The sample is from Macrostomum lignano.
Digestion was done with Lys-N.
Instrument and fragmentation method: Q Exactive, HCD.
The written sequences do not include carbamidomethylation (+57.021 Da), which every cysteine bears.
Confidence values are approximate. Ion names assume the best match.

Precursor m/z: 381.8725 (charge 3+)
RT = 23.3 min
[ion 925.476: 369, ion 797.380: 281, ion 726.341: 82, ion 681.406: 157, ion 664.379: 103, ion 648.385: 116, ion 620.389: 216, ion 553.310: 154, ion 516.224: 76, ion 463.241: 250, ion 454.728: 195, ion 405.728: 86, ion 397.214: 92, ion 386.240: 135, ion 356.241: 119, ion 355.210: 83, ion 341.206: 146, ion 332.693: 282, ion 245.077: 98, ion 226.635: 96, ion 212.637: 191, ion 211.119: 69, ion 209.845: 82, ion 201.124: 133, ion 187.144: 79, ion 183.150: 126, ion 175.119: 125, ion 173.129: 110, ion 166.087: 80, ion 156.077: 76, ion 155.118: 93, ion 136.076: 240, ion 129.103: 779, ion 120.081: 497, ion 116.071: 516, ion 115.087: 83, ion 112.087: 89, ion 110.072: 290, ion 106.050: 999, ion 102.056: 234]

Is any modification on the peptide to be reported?
No, there is none to report.

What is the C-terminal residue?
The residue is serine (S).

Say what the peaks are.
106.050 [y1+], 356.241 [b3+], 681.406 [b6+], 341.206 [b6++], 405.728 [b7++], 925.476 [b8+], 463.241 [b8++], 201.124 [y2-H2O+], 664.379 [b6-NH3+], 332.693 [b6-NH3++], 397.214 [b7-NH3++], 454.728 [b8-NH3++], 102.056 [imm E], 112.087 [imm R-NH3]

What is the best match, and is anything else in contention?
KARPLDEDLS - 99%